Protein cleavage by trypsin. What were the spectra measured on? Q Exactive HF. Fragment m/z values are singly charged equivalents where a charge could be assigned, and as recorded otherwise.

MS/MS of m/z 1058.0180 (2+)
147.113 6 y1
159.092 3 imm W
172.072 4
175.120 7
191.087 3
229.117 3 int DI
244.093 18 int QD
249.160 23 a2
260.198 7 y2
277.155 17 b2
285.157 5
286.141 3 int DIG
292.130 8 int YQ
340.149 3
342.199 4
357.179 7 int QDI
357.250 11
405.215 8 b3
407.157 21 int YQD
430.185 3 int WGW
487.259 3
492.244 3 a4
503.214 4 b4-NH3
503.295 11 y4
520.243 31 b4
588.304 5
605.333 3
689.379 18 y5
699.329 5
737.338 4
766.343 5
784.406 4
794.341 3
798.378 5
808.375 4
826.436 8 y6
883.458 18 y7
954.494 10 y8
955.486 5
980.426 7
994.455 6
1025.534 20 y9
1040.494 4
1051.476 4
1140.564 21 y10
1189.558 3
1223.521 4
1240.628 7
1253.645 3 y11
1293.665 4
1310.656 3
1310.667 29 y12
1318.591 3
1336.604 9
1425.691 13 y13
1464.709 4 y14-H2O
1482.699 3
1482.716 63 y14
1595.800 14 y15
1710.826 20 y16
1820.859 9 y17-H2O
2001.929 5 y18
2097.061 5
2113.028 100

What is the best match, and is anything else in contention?
* IYQDIGDGLDAAGHWGWLK [99%]

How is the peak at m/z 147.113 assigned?
That's y1 at m/z 147.113, in other words the last residue (K), charge 1+.

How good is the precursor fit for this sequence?
Computed m/z 1058.0183, giving -0.3 ppm error.